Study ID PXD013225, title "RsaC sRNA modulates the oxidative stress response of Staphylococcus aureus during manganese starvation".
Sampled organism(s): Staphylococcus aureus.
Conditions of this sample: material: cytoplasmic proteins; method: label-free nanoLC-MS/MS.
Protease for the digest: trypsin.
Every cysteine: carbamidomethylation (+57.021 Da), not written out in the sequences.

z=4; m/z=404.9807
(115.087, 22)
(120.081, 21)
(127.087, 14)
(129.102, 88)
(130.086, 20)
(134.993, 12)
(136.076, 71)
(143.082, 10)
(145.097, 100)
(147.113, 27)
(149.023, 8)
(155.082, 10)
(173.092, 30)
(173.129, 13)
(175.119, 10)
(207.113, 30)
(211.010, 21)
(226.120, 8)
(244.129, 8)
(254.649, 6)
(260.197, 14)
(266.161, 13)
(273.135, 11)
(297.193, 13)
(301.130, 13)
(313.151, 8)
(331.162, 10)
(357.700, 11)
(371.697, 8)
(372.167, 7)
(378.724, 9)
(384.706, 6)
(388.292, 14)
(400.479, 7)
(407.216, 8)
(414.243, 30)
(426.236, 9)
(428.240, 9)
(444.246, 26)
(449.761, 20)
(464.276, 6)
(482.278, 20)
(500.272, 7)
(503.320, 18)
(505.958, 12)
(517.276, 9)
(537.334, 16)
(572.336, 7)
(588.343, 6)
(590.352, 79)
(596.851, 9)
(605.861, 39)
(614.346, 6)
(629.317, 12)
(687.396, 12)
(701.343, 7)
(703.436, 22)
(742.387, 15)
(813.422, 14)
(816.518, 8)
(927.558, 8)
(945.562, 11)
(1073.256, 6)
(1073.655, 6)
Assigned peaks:
115.087,internal AA-CO
129.102,y1-H2O
130.086,y1-NH3
136.076,Imm-Y
143.082,internal AA
145.097,a2
147.113,y1
155.082,b2-H2O
173.092,b2
226.120,b3-H2O
244.129,b3
260.197,y2
266.161,internal HK
273.135,internal YH-CO
301.130,internal YH
313.151,internal SDK-H2O
331.162,internal SDK
372.167,internal AYH
388.292,y3
400.479,parent-H2O⁴⁺
444.246,internal LSDK
464.276,y8-H2O²⁺
482.278,y12³⁺
503.320,y4
505.958,y13³⁺
537.334,y9²⁺
572.336,y5-H2O
590.352,y5
596.851,y10-H2O²⁺
605.861,y10²⁺
687.396,y11²⁺
703.436,y6
816.518,y7
927.558,y8-H2O
945.562,y8
1073.655,y9
Best candidate: TAAYHKELLSDKIK, confident
Molecular formula: C73H121N19O22; Theoretical neutral mass: 1615.8934 Da; Error: +0.2 ppm; Cleavages seen: 13 of 13; Observed mass: 1615.894 Da; Order taken from the database: none